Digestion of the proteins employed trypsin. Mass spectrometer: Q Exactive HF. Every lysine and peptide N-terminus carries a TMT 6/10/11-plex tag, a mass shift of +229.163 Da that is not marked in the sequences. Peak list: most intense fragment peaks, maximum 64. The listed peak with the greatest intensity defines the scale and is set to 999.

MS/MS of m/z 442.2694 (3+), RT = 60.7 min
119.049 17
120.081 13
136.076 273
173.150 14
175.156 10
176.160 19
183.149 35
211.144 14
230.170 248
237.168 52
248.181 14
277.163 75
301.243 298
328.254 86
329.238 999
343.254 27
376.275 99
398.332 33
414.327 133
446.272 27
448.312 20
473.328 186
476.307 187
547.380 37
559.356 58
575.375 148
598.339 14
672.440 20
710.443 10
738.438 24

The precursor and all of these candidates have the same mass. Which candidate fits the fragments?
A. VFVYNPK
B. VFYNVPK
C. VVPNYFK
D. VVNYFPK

(A)

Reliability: 99%
Labelled peaks: 120.08 Imm-F, 136.08 Imm-Y, 230.17 cleaved tag, 237.17 y2++, 301.24 a1, 329.24 b1, 376.28 y1, 448.31 a2, 473.33 y2, 476.31 b2, 547.38 a3, 575.38 b3, 710.44 a4, 738.44 b4